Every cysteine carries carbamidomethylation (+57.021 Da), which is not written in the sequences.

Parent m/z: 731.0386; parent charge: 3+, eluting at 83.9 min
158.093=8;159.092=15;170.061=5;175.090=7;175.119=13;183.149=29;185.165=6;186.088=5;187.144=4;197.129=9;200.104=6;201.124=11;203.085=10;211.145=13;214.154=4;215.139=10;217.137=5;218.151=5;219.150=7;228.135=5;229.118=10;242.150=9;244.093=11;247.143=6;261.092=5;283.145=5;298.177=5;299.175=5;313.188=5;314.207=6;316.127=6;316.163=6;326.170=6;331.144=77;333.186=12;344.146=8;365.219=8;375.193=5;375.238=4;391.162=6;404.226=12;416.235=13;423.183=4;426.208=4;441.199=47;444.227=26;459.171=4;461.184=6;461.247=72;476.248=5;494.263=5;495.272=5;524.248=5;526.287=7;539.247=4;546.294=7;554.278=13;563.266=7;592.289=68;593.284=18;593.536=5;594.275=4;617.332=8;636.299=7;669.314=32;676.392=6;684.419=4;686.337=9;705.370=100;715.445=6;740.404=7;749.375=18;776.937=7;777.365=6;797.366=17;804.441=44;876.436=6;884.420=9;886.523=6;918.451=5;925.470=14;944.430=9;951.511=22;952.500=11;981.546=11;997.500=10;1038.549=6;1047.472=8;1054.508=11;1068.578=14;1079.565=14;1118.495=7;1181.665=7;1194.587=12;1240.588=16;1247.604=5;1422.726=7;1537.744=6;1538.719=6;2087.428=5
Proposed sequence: MAQIPIDDIDQFVLMGAGTR
Estimated probability: 99%
PTMs: none; Molecular formula: C95H155N25O30S2; Calculated mass: 2190.0813 Da; Share of listed intensity explained: 64%; Cleavages seen: 15 of 19; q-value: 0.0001; Residues the ladder does not order: M1-A2, P5-I6, G18-T19
Labelled peaks: 705.370 = y7; 331.144 = b3; 461.247 = y5; 592.289 = y6; 441.199 = internal-PIDD; 804.441 = y8; 669.314 = internal-PIDDID; 183.149 = internal-IP-CO; 444.227 = b4; 951.511 = y9; 1240.588 = b11; 1079.565 = y10; 416.235 = a4; 175.119 = y1; 211.145 = internal-IP; 333.186 = y3; 1194.587 = y11; 404.226 = y4; 244.093 = internal-DQ; 201.124 = internal-ID-CO; 229.118 = internal-ID; 203.085 = b2; 997.500 = b9; 242.150 = internal-QI; 884.420 = b8; 158.093 = y1-NH3; 344.146 = internal-IDD; 175.090 = a2; 219.150 = internal-FV-CO; 326.170 = internal-PID; 391.162 = internal-DQF; 1537.744 = y14; 316.163 = y3-NH3; 200.104 = internal-AQ; 247.143 = internal-FV; 186.088 = internal-GAG; 313.188 = internal-AQI; 524.248 = b5-NH3; 214.154 = internal-QI-CO; 459.171 = internal-DDID
Another precursor seems to contribute: GHACPILYAAWEEAGLLSHEQVLSLR, 4+, precursor 730.88. Ions: 375.238 = y3; 715.445 = y6; 749.375 = b7; 981.546 = y8; 1054.508 = b10; 1068.578 = y9; 1181.665 = y10

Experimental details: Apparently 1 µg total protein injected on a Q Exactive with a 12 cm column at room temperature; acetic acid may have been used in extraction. The digesting enzyme was trypsin. For these spectra the fragmentation method was HCD.